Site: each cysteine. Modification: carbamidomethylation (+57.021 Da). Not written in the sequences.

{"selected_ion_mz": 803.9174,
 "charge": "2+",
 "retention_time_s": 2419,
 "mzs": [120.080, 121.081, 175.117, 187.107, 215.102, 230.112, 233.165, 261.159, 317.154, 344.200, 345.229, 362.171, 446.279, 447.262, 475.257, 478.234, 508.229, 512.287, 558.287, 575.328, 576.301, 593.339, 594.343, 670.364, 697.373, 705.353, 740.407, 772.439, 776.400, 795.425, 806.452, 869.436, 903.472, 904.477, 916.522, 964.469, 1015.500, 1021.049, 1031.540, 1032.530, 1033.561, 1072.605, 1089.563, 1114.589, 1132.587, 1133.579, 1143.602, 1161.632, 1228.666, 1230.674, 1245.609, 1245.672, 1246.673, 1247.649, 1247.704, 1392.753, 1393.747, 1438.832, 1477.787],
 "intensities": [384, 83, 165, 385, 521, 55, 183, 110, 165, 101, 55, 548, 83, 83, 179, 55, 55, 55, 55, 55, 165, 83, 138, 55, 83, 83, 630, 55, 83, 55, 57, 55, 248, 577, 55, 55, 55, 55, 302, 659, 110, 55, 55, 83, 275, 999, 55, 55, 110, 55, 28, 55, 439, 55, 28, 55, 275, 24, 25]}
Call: DVFLTQYFFTGLR
Reliability: 0.99
Other possibilities: nothing close
Modifications: none
Explained intensity: 49%
Backbone bonds with an ion: 10 of 12
Order not fixed by the main ion series: D1-V2, G11-L12
Annotation:
740.41 → y6
362.17 → b3
215.10 → b2
187.11 → a2
120.08 → imm F
1031.54 → y8
1132.59 → y9
903.47 → y7
233.17 → int FL-CO
475.26 → b4
576.30 → b5
175.12 → y1
261.16 → int FL
446.28 → y4
447.26 → a4
593.34 → y5
1114.59 → y9-H2O
230.11 → int TQ
345.23 → y3
558.29 → b5-H2O
575.33 → y5-H2O
1245.67 → y10
1392.75 → y11

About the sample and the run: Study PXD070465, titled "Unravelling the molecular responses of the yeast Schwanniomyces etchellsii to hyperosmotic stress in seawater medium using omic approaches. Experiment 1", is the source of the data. Sample details: organism: Schwanniomyces etchellsii; strain: CECT 11406; material: yeast cells. The digestion used trypsin. Instrument of acquisition: TripleTOF 6600+.